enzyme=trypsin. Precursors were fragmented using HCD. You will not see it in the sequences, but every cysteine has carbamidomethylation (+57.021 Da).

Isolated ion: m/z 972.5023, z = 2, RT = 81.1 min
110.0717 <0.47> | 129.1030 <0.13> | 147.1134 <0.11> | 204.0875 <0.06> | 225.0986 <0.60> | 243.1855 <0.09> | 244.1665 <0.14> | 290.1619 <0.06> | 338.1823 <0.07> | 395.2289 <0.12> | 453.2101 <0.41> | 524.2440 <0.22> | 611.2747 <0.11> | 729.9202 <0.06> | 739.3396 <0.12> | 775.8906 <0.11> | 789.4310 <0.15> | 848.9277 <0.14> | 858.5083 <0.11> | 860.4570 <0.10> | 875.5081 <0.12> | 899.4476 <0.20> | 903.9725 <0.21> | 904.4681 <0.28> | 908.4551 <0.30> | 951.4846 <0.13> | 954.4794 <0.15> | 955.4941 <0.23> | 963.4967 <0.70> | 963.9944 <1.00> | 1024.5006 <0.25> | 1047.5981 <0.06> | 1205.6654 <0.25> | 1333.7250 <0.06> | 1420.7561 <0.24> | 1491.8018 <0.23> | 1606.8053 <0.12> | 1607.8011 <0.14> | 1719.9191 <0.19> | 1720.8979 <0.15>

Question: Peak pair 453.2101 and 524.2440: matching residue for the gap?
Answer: The difference is 71.0339, which corresponds to alanine (A), residue mass 71.0371.

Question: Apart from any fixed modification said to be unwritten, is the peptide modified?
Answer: No reportable modification.

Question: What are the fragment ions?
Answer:
- imm(H), 110.07
- y1-H2O, 129.10
- y1, 147.11
- b2, 225.10
- b3, 338.18
- y3, 395.23
- b4, 453.21
- b5, 524.24
- b6, 611.27
- b7, 739.34
- b17++, 848.93
- y17++, 860.46
- y8, 875.51
- b18++, 899.45
- y18++, 903.97
- y18++ 13C, 904.47
- prec-H2O++, 963.50
- prec-NH3++, 963.99
- y10, 1047.60
- y12, 1205.67
- y13, 1333.73
- y14, 1420.76
- y15, 1491.80
- y16, 1606.81
- y16 13C, 1607.80
- y17, 1719.92

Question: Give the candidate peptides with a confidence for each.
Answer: HSLDASQGTATGPRGIFTK
Estimated confidence: 0.99

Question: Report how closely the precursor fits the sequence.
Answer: +2.0 ppm, based on a calculated m/z of 972.5003.